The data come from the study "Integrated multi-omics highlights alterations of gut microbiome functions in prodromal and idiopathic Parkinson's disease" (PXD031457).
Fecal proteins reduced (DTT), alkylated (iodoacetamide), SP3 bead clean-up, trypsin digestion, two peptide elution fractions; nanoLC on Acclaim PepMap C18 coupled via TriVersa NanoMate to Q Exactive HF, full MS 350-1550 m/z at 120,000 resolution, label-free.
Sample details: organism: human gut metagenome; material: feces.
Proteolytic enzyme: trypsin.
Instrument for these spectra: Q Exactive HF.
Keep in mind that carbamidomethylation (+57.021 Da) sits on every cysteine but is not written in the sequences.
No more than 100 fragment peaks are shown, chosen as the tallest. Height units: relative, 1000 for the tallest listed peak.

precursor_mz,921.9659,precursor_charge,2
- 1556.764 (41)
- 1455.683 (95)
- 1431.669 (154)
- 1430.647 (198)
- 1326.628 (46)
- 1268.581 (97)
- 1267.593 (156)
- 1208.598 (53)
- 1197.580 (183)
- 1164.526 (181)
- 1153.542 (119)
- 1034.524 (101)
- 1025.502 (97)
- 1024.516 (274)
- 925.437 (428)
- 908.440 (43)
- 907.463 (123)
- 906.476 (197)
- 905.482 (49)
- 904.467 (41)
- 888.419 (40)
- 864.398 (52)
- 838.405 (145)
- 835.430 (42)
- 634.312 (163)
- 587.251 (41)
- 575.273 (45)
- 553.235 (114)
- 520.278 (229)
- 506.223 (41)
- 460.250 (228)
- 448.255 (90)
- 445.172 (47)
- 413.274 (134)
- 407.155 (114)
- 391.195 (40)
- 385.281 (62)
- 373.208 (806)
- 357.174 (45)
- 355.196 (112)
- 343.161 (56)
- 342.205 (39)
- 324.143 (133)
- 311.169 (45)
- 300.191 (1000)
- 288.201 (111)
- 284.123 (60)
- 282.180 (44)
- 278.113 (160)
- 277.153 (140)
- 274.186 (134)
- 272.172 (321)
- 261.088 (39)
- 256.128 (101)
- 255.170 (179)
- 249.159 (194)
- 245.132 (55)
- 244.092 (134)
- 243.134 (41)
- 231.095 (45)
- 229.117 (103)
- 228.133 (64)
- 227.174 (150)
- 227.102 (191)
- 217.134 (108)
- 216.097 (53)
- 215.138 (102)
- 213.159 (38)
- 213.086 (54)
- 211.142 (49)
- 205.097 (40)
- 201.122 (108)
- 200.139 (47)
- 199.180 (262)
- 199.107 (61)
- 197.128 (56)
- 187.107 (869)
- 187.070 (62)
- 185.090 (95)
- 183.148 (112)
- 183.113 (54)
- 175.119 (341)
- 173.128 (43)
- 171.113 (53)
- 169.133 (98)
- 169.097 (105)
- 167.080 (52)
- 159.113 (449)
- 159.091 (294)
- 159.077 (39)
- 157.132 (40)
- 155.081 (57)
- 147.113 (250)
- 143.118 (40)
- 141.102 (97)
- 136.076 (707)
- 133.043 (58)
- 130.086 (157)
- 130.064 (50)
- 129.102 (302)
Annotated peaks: b(3) at 300.191 | b(2) at 187.107 | y(3) at 373.208 | imm Y at 136.076 | a(2) at 159.113 | y(8) at 925.437 | y(1)-H2O at 129.102 | y(9) at 1024.516 | int. II-CO at 199.180 | y(1) at 147.113 | y(4) at 520.278 | y(12) at 1430.647 | int. IY-CO at 249.159 | int. PE at 227.102 | y(5) at 634.312 | int. YN at 278.113 | y(1)-NH3 at 130.086 | y(11) at 1267.593 | int. II at 227.174 | y(7) at 838.405 | int. IY at 277.153 | b(4) at 413.274 | int. NE at 244.092 | y(10) at 1153.542 | int. YNE at 407.155 | y(3)-H2O at 355.196 | int. EV-CO at 201.122 | b(2)-H2O at 169.097 | int. EV at 229.117 | a(4) at 385.281 | int. PE-CO at 199.107 | int. NEV at 343.161 | int. NE-CO at 216.097 | b(3)-H2O at 282.180 | int. YNEV at 506.223 | int. GF at 205.097 | int. IYN at 391.195 | int. VI at 213.159
ID: SVIIYNEVSGFNFPEK
Match confidence: near certain
Chemical formula: C86H127N19O26 | Monoisotopic mass: 1841.9200 Da | Precursor error: -1.5 ppm | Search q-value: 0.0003